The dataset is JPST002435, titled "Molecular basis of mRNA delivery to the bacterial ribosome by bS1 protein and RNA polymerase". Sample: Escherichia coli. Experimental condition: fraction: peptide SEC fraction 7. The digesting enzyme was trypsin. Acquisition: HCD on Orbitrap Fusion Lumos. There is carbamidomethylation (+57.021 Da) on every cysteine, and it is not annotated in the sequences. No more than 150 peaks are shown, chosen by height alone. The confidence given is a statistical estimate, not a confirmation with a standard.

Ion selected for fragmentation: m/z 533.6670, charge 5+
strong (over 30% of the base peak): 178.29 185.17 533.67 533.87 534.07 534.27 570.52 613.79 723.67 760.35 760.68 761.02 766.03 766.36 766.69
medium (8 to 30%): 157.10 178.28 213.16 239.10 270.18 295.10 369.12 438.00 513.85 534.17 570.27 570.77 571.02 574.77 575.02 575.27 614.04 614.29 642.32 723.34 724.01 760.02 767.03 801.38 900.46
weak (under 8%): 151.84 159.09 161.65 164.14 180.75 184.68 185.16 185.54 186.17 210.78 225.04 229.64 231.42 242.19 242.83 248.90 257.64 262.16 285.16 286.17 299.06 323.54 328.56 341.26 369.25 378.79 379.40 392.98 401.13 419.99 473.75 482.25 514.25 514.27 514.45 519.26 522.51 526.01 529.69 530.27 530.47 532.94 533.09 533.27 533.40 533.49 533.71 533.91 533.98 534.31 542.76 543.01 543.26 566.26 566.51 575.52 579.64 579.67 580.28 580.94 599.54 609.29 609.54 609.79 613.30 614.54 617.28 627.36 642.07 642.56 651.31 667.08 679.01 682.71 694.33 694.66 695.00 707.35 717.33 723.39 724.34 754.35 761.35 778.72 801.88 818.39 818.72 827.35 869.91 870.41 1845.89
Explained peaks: 514.27 is y4 | 257.64 is y4²⁺ | 627.36 is y5 | 900.46 is y8 | 519.26 is y9²⁺ | 707.35 is y13²⁺ | 801.38 is y15²⁺ | 869.91 is y16²⁺ | 580.28 is y16³⁺ | 613.30 is y17³⁺ | 651.31 is y18³⁺ | 694.33 is y19³⁺ | 723.34 is y20³⁺ | 766.03 is y21³⁺ | 513.85 is y24⁵⁺ | 213.16 is b2 | 270.18 is b3 | 369.25 is b4 | 185.17 is a2 | 242.19 is a3 | 341.26 is a4 | 533.67 is prec⁵⁺ | 285.16 is GVQ internal | 186.17 is a2 isotope | 533.87 is prec⁵⁺ isotope | 534.07 is prec⁵⁺ 2nd isotope | 534.27 is prec⁵⁺ 3rd isotope | 694.66 is y19³⁺ isotope | 695.00 is y19³⁺ 2nd isotope | 723.67 is y20³⁺ isotope | 724.01 is y20³⁺ 2nd isotope | 724.34 is y20³⁺ 3rd isotope | 766.36 is y21³⁺ isotope | 766.69 is y21³⁺ 2nd isotope | 767.03 is y21³⁺ 3rd isotope | 801.88 is y15²⁺ isotope | 870.41 is y16²⁺ isotope
Best hit: VIGVQSENVHGMAASFHSGEITTHR
Match probability: 99%
Monoisotopic mass: 2663.2874 Da
Precursor error: +4.2 ppm
Bond coverage: 15 of 24
Precursor neutral mass: 2663.299 Da